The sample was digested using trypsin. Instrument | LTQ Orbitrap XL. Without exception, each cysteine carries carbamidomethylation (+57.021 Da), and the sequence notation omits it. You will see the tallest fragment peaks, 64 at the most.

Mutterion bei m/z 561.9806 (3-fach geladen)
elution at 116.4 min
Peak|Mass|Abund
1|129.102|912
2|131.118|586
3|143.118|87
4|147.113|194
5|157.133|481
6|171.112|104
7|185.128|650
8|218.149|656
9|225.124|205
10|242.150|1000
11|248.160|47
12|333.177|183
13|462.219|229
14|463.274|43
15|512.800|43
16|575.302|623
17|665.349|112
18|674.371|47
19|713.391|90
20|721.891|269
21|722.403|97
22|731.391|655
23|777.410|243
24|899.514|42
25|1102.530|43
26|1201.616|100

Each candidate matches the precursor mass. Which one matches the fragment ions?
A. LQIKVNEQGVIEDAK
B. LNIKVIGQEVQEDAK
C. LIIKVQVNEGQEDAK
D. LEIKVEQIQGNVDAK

A
The number of matched b and y ions is 11 for A, 4 for B, 4 for C and 3 for D.

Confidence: 0.99
Ions assigned: y1 = 147.113 | y2 = 218.149 | y3 = 333.177 | y4 = 462.219 | y5 = 575.302 | y6 = 674.371 | y7 = 731.391 | y10 = 1102.530 | y12^2 = 665.349 | y13^2 = 721.891 | b2 = 242.150 | y1-H2O = 129.102 | y14-NH3^2 = 777.410 | b2-NH3 = 225.124